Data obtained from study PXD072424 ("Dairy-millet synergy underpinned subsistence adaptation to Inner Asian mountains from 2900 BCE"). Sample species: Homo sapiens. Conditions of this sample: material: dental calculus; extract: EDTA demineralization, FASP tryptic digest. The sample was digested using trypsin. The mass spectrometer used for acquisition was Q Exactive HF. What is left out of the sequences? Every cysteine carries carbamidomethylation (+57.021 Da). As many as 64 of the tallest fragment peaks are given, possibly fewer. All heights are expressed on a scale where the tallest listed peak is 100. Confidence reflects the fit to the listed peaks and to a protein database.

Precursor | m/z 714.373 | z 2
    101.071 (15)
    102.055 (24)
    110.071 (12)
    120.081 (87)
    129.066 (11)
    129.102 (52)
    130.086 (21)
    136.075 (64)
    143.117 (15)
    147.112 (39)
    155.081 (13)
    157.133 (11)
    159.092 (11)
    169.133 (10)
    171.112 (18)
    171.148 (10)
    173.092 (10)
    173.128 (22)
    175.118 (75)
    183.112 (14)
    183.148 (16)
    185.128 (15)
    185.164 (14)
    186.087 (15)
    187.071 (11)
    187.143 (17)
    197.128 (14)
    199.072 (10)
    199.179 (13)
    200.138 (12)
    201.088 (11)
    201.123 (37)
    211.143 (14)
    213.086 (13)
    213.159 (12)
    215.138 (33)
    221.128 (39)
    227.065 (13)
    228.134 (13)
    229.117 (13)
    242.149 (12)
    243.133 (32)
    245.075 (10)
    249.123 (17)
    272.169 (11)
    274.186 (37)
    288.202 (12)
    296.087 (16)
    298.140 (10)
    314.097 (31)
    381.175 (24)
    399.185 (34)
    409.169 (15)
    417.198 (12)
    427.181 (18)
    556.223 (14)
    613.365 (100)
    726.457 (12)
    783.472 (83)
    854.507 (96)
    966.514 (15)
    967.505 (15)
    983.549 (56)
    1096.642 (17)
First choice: EDSLEAGLPLQ(deam)VR
Estimated probability: 95%
Modified residues: deamidation on Q11; Elemental formula: C61H102N16O23; Calculated mass: 1426.7304 Da; Matched intensity: 39%; Source protein: Chromogranin-A (CHGA, P10645); Species: Homo sapiens
Ions assigned:
    101.071 (15) unassigned
    102.055 (24) a(1)
    110.071 (12) unassigned
    120.081 (87) unassigned
    129.066 (11) unassigned
    129.102 (52) unassigned
    130.086 (21) unassigned
    136.075 (64) unassigned
    143.117 (15) unassigned
    147.112 (39) unassigned
    155.081 (13) unassigned
    157.133 (11) unassigned
    159.092 (11) unassigned
    169.133 (10) unassigned
    171.112 (18) unassigned
    171.148 (10) unassigned
    173.092 (10) unassigned
    173.128 (22) unassigned
    175.118 (75) y(1)
    183.112 (14) unassigned
    183.148 (16) unassigned
    185.128 (15) unassigned
    185.164 (14) unassigned
    186.087 (15) unassigned
    187.071 (11) unassigned
    187.143 (17) unassigned
    197.128 (14) unassigned
    199.072 (10) unassigned
    199.179 (13) unassigned
    200.138 (12) unassigned
    201.088 (11) unassigned
    201.123 (37) unassigned
    211.143 (14) unassigned
    213.086 (13) unassigned
    213.159 (12) unassigned
    215.138 (33) unassigned
    221.128 (39) unassigned
    227.065 (13) b(2)-H2O
    228.134 (13) unassigned
    229.117 (13) unassigned
    242.149 (12) internal AGL
    243.133 (32) unassigned
    245.075 (10) b(2)
    249.123 (17) unassigned
    272.169 (11) unassigned
    274.186 (37) y(2)
    288.202 (12) unassigned
    296.087 (16) unassigned
    298.140 (10) unassigned
    314.097 (31) b(3)-H2O
    381.175 (24) unassigned
    399.185 (34) unassigned
    409.169 (15) unassigned
    417.198 (12) unassigned
    427.181 (18) b(4)-H2O
    556.223 (14) b(5)-H2O
    613.365 (100) y(5)
    726.457 (12) y(6)
    783.472 (83) y(7)
    854.507 (96) y(8)
    966.514 (15) y(9)-NH3
    967.505 (15) unassigned
    983.549 (56) y(9)
    1096.642 (17) y(10)